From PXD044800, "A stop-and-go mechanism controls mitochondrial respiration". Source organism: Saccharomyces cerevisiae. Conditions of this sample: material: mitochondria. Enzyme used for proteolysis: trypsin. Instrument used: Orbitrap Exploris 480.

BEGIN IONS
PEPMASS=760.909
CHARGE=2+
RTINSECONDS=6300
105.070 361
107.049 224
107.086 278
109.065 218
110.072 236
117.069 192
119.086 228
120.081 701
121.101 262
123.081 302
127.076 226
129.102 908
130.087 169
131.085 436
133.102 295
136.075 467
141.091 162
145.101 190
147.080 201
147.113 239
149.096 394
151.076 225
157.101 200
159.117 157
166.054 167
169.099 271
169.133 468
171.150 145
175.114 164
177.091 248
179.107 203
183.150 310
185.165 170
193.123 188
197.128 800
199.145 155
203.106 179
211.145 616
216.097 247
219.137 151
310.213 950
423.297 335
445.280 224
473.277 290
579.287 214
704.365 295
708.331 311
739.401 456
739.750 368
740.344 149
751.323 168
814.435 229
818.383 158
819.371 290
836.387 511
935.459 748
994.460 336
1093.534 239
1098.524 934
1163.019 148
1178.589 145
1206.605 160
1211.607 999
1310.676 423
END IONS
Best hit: IPVLYVQEGNW(kyn)AK
Assignment confidence: 85%
Other contenders: n/a
Modified residues: oxidation to kynurenine on W11
Molecular formula: C71H109N17O20
Cleavages seen: 9 of 12
Protein match: Mitochondrial inner membrane m-AAA protease component YTA12 (YTA12, P40341)
Organism: Saccharomyces cerevisiae
Residues whose order the peaks leave open: G9-A12
Peaks accounted for: 129.102 y_1-H2O, 130.087 y_1-NH3, 136.075 immonium Y, 147.113 y_1, 183.150 a_2, 211.145 b_2, 310.213 b_3, 423.297 b_4, 473.277 internal PVLY, 579.287 y_5, 704.365 y_12++, 708.331 y_6, 818.383 y_7-H2O, 819.371 y_7-NH3, 836.387 y_7, 935.459 y_8, 1098.524 y_9, 1211.607 y_10, 1310.676 y_11